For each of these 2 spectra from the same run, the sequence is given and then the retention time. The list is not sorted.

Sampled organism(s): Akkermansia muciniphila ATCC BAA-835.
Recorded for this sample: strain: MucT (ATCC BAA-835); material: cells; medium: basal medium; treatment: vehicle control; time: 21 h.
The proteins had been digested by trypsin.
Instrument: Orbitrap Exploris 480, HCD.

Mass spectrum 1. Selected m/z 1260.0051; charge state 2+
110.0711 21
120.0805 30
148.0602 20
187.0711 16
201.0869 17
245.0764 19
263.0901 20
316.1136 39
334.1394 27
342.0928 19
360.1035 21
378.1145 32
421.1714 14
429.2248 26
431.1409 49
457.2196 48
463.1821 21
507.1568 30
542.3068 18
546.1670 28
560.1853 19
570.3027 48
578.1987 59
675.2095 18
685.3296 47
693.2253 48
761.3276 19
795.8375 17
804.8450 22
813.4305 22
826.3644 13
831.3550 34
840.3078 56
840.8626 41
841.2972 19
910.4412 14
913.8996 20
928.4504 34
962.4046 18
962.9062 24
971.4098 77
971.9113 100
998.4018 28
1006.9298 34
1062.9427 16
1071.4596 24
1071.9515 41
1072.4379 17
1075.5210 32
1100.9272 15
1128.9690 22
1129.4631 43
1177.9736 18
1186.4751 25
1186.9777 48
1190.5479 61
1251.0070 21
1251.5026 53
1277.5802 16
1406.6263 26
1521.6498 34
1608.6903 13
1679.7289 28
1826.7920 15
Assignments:
148.0602	y1
263.0901	y2
378.1145	y3
507.1568	y4
578.1987	y5
693.2253	y6
457.2196	b4
570.3027	b5
685.3296	b6
813.4305	b7
928.4504	b8
1075.5210	b9
1190.5479	b10
1277.5802	b11
1406.6263	b12
1521.6498	b13
761.3276	b13++
1608.6903	b14
804.8450	b14++
1679.7289	b15
1826.7920	b16
913.8996	b16++
971.4098	b17++
1006.9298	b18++
1071.4596	b19++
1128.9690	b20++
1186.4751	b21++
245.0764	y2-H2O
360.1035	y3-H2O
560.1853	y5-H2O
675.2095	y6-H2O
910.4412	b8-H2O
795.8375	b14-H2O++
831.3550	b15-H2O++
962.4046	b17-H2O++
962.9062	b17-NH3++
998.4018	b18-NH3++
1062.9427	b19-NH3++
1177.9736	b21-NH3++
429.2248	a4
542.3068	a5
1251.0070	precursor-H2O++
1251.5026	precursor-NH3++
187.0711	DA internal
201.0869	AE internal
316.1136	DAE internal
334.1394	AFD internal
421.1714	DSAF internal
431.1409	DAED internal
463.1821	FDAE internal
110.0711	Imm-H
120.0805	Imm-F
971.9113	b17++ isotope
1129.4631	b20++ isotope
1186.9777	b21++ isotope
Call: FTAHLDKDFDSEDSAFDAEDDE, 99%
RT: 28.5 min

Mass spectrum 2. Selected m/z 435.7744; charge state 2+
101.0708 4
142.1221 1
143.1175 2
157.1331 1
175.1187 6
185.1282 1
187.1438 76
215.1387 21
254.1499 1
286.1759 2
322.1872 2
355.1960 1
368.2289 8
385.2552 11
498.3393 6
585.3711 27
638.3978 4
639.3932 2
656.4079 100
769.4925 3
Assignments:
175.1187	y1
385.2552	y3
498.3393	y4
585.3711	y5
656.4079	y6
769.4925	y7
215.1387	b2
286.1759	b3
368.2289	y3-NH3
638.3978	y6-H2O
355.1960	b4-H2O
187.1438	a2
157.1331	LA-CO internal
185.1282	LA internal
Call: TLASLPLR, 99%
RT: 24.8 min